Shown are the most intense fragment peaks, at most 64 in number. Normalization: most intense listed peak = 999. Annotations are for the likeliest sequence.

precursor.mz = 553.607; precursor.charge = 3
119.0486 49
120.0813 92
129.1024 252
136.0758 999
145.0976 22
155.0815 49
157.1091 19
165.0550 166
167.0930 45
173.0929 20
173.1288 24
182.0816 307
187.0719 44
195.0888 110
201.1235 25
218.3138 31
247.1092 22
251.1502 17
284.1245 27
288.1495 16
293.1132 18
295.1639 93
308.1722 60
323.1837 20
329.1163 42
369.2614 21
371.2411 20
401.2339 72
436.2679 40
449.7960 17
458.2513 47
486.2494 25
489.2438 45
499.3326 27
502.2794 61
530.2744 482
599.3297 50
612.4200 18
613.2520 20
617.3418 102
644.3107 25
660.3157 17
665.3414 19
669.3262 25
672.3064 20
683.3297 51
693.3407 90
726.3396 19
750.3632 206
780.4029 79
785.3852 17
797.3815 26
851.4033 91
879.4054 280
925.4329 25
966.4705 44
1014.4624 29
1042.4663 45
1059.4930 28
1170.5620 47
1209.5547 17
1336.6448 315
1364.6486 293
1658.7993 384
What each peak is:
182.0816: y1 +Y
295.1639: y2 +L
489.2438: y4 +GH
617.3418: y5 +K
780.4029: y6 +Y
966.4705: y8 +GE
288.1495: b2 +RM
401.2339: b3 +L
201.1235: b3²⁺
530.2744: b4 +E
693.3407: b5 +Y
750.3632: b6 +G
879.4054: b7 +E
1042.4663: b8 +Y
1170.5620: b9 +K
1364.6486: b11 +GH
502.2794: a4
665.3414: a5
1336.6448: a11
1658.7993: parent
167.0930: internal GH-CO
187.0719: internal GE
195.0888: internal GH
251.1502: internal HL
293.1132: internal EY
308.1722: internal GHL
323.1837: internal KGH
436.2679: internal KGHL
486.2494: internal YKGH
136.0758: imm Y
Match: RMLEYGEYKGHLY - firm, 99%
Chemical formula: C76H111N19O21S | Monoisotopic mass: 1657.7923 Da | Explained intensity: 75% | Protein: MAGUK p55 subfamily member 4 (MPP4, Q96JB8)

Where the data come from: Sample from Homo sapiens. The sample: extract: MHC class I immunoprecipitated peptides. Protease treatment was omitted before the peptides were measured. The instrument in this experiment was orbitrap.